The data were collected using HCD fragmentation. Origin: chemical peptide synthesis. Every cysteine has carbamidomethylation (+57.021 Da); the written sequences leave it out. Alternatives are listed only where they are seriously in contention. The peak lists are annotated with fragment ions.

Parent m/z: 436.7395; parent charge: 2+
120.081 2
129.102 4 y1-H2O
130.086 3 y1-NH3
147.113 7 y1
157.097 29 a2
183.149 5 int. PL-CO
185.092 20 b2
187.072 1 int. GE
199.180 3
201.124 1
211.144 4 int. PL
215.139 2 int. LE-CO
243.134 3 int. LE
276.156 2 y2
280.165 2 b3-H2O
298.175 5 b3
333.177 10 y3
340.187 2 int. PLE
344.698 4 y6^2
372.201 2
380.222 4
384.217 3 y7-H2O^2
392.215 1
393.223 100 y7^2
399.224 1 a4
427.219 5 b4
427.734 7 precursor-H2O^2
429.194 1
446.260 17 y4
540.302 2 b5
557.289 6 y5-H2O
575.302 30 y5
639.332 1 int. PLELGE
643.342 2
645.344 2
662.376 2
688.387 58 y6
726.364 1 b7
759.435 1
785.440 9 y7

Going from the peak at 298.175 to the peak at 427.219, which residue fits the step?
The interval measures 129.044 and matches glutamate (E), residue mass 129.043.

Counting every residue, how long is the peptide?
Residue count: 8.

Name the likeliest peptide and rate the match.
SPLELGEK (99%)

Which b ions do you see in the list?
b2, b3, b4, b5 and b7.

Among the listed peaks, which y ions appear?
y1, y2, y3, y4, y5, y6 and y7.

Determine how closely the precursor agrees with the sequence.
Taking 436.7398 as the calculated m/z, the error equals -0.7 ppm.